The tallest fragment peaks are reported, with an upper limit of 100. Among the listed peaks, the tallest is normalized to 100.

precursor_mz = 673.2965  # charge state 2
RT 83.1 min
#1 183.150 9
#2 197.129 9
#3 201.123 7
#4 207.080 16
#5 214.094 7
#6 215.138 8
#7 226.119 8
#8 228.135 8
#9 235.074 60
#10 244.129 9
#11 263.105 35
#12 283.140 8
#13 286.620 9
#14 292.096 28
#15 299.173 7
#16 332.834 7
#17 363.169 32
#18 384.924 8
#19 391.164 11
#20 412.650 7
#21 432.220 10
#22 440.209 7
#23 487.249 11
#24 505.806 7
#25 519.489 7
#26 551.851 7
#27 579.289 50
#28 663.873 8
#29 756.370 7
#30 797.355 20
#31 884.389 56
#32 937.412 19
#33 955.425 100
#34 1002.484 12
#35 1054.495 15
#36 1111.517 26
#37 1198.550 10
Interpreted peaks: [(432.220, "y3"), (579.289, "y4"), (797.355, "y5"), (884.389, "y6"), (955.425, "y7"), (1054.495, "y8"), (1111.517, "y9"), (1198.550, "y10"), (235.074, "b2"), (292.096, "b3"), (391.164, "b4"), (937.412, "y7-H2O"), (207.080, "a2"), (363.169, "a4"), (226.119, "internal SGV-H2O"), (228.135, "internal GVA"), (244.129, "internal SGV")]
Top hit: M[+15.9949]SGVASW[+31.9898]FQER
Certainty: highly likely, 90%
Runners-up: none found
Modified residues: oxidation on M1 and dioxidation on W7; Molecular formula: C57H84N16O20S; Theoretical neutral mass: 1344.5769 Da; Explained intensity: 72%; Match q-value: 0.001; Order not fixed by the main ion series: Q9-R11

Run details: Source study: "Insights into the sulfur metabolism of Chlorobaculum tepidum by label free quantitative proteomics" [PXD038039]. The sample was prepared from Chlorobaculum tepidum TLS. Protease used: trypsin. Precursors were fragmented using HCD.